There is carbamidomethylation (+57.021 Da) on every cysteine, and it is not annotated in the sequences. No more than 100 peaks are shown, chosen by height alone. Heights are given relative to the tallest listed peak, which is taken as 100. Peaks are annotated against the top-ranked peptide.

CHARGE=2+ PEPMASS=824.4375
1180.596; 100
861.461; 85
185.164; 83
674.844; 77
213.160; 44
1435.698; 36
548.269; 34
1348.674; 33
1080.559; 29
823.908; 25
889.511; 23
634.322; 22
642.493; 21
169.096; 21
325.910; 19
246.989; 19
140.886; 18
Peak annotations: 1180.596 (y11), 861.461 (y8), 185.164 (a2), 674.844 (y13²⁺), 213.160 (b2), 1435.698 (y14), 548.269 (y5), 1348.674 (y13), 169.096 (int. PA)
Ranking: {"IVSPATSMSILSNEAK": 0.90}
Mods: none | Formula: C70H122N18O25S | Share of listed intensity explained: 74% | Cleavages seen: 5 of 15 | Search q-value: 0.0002 | Protein: Putative carboxypeptidase YocD (yocD, O35046) | Observed mass: 1646.860 Da | Order not fixed by the main ion series: I1-V2, P4-A5, T6-M8, S9-L11, S12-K16

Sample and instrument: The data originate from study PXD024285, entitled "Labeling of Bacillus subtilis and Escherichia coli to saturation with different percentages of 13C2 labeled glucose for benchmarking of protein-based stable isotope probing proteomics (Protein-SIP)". Species listed for the study: Escherichia coli and Bacillus subtilis subsp. subtilis 6051-HGW. Cell pellets lysed in SDS/DTT buffer at 95 °C, FASP tryptic digestion; 400-800 ng peptides on C18 precolumn and 50 cm PepMap C18 column, 140 min gradient, Q Exactive Plus, MS1 resolution 70,000, data-dependent MS/MS. Sample conditions: strain: ATCC 6051; material: cells; medium: Bacillus minimal medium with glucose; treatment: glucose-2-13C labeling; dose: 0% 13C2 glucose (natural abundance). Protein cleavage by trypsin. Peptides were fragmented with HCD and the spectra were recorded on Q Exactive Plus.